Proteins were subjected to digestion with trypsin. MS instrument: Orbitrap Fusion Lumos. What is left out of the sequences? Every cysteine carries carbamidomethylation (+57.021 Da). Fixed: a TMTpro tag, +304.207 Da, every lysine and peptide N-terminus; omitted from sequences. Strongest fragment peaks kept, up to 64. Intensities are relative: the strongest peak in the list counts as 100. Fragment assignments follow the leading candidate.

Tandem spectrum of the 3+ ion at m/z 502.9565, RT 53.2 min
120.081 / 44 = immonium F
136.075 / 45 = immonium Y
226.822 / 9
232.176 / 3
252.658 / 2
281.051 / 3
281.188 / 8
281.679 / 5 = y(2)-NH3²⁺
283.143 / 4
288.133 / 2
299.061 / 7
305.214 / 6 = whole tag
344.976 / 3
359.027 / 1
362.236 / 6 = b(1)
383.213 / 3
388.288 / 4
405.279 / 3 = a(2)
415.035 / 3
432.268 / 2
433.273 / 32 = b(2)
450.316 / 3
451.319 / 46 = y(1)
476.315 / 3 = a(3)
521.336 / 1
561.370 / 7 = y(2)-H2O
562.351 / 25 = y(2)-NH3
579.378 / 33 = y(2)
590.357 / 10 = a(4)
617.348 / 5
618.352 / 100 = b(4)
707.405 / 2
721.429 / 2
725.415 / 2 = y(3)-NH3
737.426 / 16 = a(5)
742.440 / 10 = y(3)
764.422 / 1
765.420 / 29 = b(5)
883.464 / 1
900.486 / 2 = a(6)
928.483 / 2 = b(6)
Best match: GAANFYQK [very strong]
Modifications: only the fixed ones
Chemical formula: C57[13C]14H109N13[15N]4O18
Monoisotopic mass: 1505.8488 Da
Mass error: -0.7 ppm
Share of listed intensity explained: 86%
Residues the ladder does not order: A3-N4